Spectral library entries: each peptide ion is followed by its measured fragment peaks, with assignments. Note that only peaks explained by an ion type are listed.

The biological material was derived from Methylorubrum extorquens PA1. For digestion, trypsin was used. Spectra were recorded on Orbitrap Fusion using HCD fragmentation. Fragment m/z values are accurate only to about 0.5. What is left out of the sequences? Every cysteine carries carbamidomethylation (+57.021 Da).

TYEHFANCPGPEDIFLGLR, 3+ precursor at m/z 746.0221
120.14 27 immonium F
133.44 24 b(2) 2+
345.30 22 y(3)
530.57 100 y(9) 2+
605.35 55 y(5)
606.36 24 y(5) isotope
607.42 71 y(11) 2+
718.60 19 y(6)
833.55 22 y(7)
863.48 21 b(7)
1023.59 27 b(8)
1059.70 28 y(9)
1060.60 23 y(9) isotope
1116.61 33 y(10)
Confidence: 99%

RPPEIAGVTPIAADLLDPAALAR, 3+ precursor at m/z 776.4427
246.16 10 y(2)
501.34 12 y(5)
509.81 17 b(10) 2+
566.68 35 b(11) 2+
598.37 100 y(6)
599.35 30 y(6) isotope
601.87 31 b(12) 2+
637.57 21 b(13) 2+
713.49 51 y(7)
714.46 27 y(7) isotope
751.81 18 b(15) 2+
807.96 17 b(16) 2+
820.49 25 b(8)
826.63 36 y(8)
827.60 23 y(8) isotope
903.63 18 b(9)-H2O
921.61 46 b(9)
922.58 19 b(9) isotope
939.74 18 y(9)
1054.80 11 y(10)
1125.81 9 y(11)
Confidence: 99%

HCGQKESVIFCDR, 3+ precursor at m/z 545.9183
157.13 26 y(1)-H2O
175.19 23 y(1)
298.02 28 b(2)
370.94 33 b(6) 2+
414.29 18 b(7) 2+
450.13 43 y(3)
454.81 21 b(8)-H2O 2+
483.31 30 b(4)
540.24 35 precursor-H2O 3+
597.26 100 y(4)
598.36 21 y(4) isotope
693.28 16 y(5)-NH3
710.33 81 y(5)
711.44 22 y(5) isotope
749.67 26 y(12) 2+
809.41 16 y(6)
896.51 42 y(7)
1025.59 16 y(8)
Confidence: 99%